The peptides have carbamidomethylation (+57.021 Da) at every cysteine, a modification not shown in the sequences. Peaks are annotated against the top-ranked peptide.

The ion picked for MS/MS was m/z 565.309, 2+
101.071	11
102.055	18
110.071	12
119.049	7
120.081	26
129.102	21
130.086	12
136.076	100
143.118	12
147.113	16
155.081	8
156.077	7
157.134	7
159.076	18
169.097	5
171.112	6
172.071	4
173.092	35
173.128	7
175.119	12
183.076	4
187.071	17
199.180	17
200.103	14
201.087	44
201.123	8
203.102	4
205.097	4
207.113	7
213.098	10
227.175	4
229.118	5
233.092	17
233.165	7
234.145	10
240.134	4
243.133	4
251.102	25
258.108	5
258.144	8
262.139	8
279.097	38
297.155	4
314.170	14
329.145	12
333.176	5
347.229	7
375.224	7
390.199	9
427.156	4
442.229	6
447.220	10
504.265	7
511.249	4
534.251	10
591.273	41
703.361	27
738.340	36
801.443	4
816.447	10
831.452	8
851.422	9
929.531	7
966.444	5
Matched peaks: y1 +K (147.113), y2 +D (262.139), y3 +L (375.224), y4 +E (504.265), y6 +AQ (703.361), y7 +I (816.447), y8 +L (929.531), b2 +AE (201.087), b3 +L (314.170), y1-H2O (129.102), y1-NH3 (130.086), b2-H2O (183.076), a2 (173.092), int. AQE (329.145), int. IAQE (442.229), Imm-Q (101.071), Imm-E (102.055)
Proposed sequence: AELIAQELDK 0.99
Theoretical neutral mass: 1128.6027 Da
Explained intensity: 30%
Bond coverage: 7 of 9
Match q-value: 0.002
Protein match: Ferrochelatase (hemH, Q31S00)
Position in protein: 173-182
Protein's organism: Synechococcus elongatus
Observed mass: 1128.603 Da
Specificity: one end was not made by the enzyme

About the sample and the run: Sampled organism(s): Synechococcus elongatus PCC 7942 = FACHB-805. Experimental condition: strain: PCC 7942; material: isolated thylakoid membranes; genotype: wild type; medium: BG11; treatment: growth light (40 µmol photons m-2 s-1); time: 14 days. Digestion protease: trypsin. Instrument: Q Exactive.